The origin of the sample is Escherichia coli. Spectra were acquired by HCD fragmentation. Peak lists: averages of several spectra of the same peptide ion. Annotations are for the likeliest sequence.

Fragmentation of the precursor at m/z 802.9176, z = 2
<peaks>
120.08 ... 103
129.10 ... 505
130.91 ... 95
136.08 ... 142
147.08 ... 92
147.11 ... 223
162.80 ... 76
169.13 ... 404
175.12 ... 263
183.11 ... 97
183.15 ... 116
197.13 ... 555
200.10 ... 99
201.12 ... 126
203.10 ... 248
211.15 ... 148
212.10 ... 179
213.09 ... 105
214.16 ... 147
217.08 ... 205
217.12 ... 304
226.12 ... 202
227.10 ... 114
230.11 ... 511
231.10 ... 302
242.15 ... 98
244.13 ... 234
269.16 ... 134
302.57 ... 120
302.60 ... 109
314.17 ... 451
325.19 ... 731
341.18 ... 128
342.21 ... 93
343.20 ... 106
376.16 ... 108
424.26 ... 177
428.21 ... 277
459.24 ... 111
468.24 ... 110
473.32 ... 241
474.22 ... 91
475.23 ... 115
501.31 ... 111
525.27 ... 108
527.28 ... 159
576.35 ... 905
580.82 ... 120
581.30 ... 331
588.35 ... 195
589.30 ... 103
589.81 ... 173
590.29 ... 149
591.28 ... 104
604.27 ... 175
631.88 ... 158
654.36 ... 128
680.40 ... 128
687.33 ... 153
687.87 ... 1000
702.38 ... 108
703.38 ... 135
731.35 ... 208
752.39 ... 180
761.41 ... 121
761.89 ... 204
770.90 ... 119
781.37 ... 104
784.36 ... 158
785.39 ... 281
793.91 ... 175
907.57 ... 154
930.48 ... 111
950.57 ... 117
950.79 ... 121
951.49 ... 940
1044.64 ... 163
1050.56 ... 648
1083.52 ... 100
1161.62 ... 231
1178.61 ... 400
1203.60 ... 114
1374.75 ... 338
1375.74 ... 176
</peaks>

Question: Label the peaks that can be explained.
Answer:
ion	m/z
imm. F	120.08
y1-H2O	129.10
y1	147.11
a2	203.10
b2-H2O	213.09
b2	231.10
internal PVQ	325.19
y3-NH3	343.20
internal PVQV	424.26
y4	473.32
y10-H2O++	580.82
y10-NH3++	581.30
y5	588.35
y10++	589.81
b6	654.36
y12++	687.87
y6	703.38
y13++	752.39
prec-H2O++	793.91
y8	951.49
y9	1050.56
y10-NH3	1161.62
y10	1178.61
y12	1374.75
y12 13C	1375.74

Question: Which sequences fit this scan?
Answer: TEPVQVFTDDLGRK
Conf.: 0.99
Not ruled out: n/a